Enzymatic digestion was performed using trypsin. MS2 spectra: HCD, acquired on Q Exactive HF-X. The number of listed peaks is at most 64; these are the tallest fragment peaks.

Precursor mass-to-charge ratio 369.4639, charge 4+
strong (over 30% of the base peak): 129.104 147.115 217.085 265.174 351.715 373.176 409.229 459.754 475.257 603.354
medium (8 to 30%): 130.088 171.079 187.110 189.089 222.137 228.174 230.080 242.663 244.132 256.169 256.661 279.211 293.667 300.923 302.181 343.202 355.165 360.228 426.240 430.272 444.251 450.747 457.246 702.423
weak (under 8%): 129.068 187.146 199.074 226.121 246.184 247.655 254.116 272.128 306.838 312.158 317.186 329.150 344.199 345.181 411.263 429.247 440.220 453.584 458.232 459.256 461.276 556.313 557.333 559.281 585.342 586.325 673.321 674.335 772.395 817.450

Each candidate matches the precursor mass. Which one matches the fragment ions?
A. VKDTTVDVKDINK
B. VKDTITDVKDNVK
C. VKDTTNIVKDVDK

Selected: B, VKDTITDVKDNVK.

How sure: 99%
Peak labels:
129.104 y1-H2O
130.088 y1-NH3
147.115 y1
189.089 internal-DT-CO
199.074 internal-DT-H2O
217.085 internal-DT
228.174 b2
230.080 internal-DN
244.132 internal-KD
246.184 y2
293.667 y5-NH3++
302.181 y5++
306.838 y8+++
329.150 internal-DNV
343.202 b3
345.181 internal-KDT
351.715 y6++
360.228 y3
409.229 y7++
426.240 b4-H2O
444.251 b4
450.747 y8-H2O++
457.246 y4-H2O
458.232 y4-NH3
459.256 y12+++
459.754 y8++
475.257 y4
557.333 b5
585.342 y5-H2O
586.325 y5-NH3
603.354 y5
702.423 y6
817.450 y7